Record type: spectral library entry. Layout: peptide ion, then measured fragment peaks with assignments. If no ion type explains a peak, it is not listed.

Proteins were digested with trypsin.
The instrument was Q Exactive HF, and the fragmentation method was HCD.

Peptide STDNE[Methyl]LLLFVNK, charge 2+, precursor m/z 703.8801
120.081 = 1000 Imm-F / 129.102 = 659 y1-H2O+ / 130.086 = 215 y1-NH3+ / 147.113 = 407 y1+ / 161.092 = 328 a2+
171.076 = 298 b2-H2O+ / 189.087 = 286 b2+ / 199.181 = 183 int. LL-CO / 219.149 = 289 int. FV-CO / 227.175 = 176 int. LL
247.143 = 283 int. FV / 261.156 = 807 y2+ / 286.103 = 183 b3-H2O+ / 360.225 = 443 y3+ / 373.133 = 247 int. DNE[Methyl]
507.293 = 606 y4+ / 561.213 = 210 b5+ / 620.377 = 447 y5+ / 733.470 = 466 y6+ / 989.610 = 157 y8+
1218.671 = 158 y10+
Chance of being right: 90%

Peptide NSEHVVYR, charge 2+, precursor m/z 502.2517
136.076 = 786 Imm-Y / 174.087 = 273 a2+ / 175.119 = 414 y1+ / 184.072 = 86 b2-H2O+ / 202.082 = 264 b2+
237.135 = 97 int. HV / 313.114 = 94 b3-H2O+ / 321.155 = 93 y2-NH3+ / 331.124 = 87 b3+ / 337.193 = 736 y5++
338.182 = 276 y2+ / 392.708 = 150 y6-H2O++ / 401.713 = 96 y6++ / 437.251 = 679 y3+ / 445.232 = 313 y7++
468.183 = 178 b4+ / 493.247 = 102 p-H2O++ / 493.739 = 403 p-NH3++ / 536.319 = 1000 y4+ / 567.253 = 103 b5+
673.378 = 865 y5+ / 802.425 = 401 y6+ / 889.453 = 131 y7+
Chance of being right: 99%

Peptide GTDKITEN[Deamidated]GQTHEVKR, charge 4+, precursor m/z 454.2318
131.082 = 499 a2+ / 141.066 = 179 b2-H2O+ / 159.077 = 241 b2+ / 175.119 = 547 y1+ / 244.128 = 238 int. DK
303.214 = 196 y2+ / 334.695 = 265 y5++ / 385.216 = 240 y6++ / 402.284 = 170 y3+ / 477.760 = 711 y8++
514.271 = 168 y13+++ / 526.272 = 158 y9-H2O++ / 526.762 = 361 y9-NH3++ / 531.325 = 317 y4+ / 535.272 = 1000 y9++
552.614 = 261 y14+++ / 590.787 = 338 y10-H2O++ / 598.314 = 161 b6-H2O+ / 599.796 = 362 y10++ / 641.313 = 207 y11-H2O++
650.319 = 395 y11++ / 668.389 = 267 y5+ / 706.864 = 282 y12++ / 769.433 = 236 y6+
Chance of being right: 99%